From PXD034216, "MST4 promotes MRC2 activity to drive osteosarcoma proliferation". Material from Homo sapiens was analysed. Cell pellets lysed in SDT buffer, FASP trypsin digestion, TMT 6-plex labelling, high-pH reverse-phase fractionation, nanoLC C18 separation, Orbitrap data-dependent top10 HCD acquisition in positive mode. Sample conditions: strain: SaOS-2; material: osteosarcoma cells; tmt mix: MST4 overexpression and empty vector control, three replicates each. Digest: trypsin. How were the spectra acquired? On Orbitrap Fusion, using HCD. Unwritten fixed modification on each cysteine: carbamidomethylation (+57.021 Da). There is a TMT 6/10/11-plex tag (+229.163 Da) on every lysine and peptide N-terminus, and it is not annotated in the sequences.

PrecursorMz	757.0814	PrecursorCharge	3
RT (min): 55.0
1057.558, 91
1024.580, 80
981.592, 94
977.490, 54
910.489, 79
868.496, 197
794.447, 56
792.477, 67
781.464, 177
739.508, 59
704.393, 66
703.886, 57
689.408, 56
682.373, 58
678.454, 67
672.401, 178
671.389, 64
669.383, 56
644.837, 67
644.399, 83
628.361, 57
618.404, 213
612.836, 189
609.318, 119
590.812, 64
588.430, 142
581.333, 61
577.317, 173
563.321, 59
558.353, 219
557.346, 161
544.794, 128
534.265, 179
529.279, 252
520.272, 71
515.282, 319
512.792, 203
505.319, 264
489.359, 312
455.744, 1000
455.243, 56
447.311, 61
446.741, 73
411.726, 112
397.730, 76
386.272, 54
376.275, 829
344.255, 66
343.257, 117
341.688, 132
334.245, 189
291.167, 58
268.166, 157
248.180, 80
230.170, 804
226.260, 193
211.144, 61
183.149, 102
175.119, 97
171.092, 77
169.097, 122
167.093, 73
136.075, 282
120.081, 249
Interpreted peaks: imm. Y at 136.08 | intact tag at 230.17 | y1 at 376.28 | b1 at 386.27 | y2 at 505.32 | b7++ at 544.79 | b8++ at 609.32 | y3 at 618.40 | b9++ at 644.84 | b4-NH3 at 678.45 | y4 at 781.46 | y5 at 868.50 | y6 at 981.59 | b7-CH4SO at 1024.58
Peptide: RLPVMM[+15.9949]DEALSYLEK
How sure: 0.55
Could also be: RLPVM[+15.9949]MDEALSYLEK - 0.40
The fragments leave the site open.
Organism: Homo sapiens; Observed mass: 2268.222 Da